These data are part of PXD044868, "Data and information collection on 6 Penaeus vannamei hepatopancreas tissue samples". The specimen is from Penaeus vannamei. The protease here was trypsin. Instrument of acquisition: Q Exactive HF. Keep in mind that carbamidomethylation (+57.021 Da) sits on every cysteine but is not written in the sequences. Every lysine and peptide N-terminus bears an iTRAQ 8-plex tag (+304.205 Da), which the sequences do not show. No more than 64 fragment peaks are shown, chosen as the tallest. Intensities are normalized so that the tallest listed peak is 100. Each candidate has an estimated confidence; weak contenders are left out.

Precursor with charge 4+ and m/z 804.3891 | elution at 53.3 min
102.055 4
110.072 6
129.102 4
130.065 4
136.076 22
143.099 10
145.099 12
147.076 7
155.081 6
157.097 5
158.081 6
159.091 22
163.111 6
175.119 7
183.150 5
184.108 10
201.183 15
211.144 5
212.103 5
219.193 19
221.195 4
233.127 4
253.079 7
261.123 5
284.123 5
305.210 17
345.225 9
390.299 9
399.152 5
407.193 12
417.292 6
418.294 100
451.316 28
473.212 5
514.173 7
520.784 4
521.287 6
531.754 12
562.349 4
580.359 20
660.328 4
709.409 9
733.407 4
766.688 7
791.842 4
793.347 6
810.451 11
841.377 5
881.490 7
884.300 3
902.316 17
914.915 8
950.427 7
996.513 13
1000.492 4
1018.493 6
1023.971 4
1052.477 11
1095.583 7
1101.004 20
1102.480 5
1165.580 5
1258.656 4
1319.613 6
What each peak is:
418.294: b1+
451.316: y1+
136.076: Y immonium
159.091: W immonium
580.359: y2+
305.210: tag ion
996.513: y6+
810.451: y4+
709.409: y3+
390.299: a1+
1095.583: y7+
881.490: y5+
1018.493: b7+
155.081: int(PG)
1319.613: b9+
399.152: int(PGED)
284.123: int(PGE)
1258.656: y8+
1000.492: b7-H2O+
102.055: E immonium
562.349: y2-H2O+
Suggested sequence: IPGEDDSWDFGTGAGFYVDATEEK, probability 90%
Modifications: only the fixed ones
Elemental formula: C130[13C]14H208N32[15N]2O49
Mass error: +1.0 ppm
Intensity explained: 50%
Bond coverage: 11 of 23
From protein: S-formylglutathione hydrolase (C7M84_002158, A0A3R7QHJ7)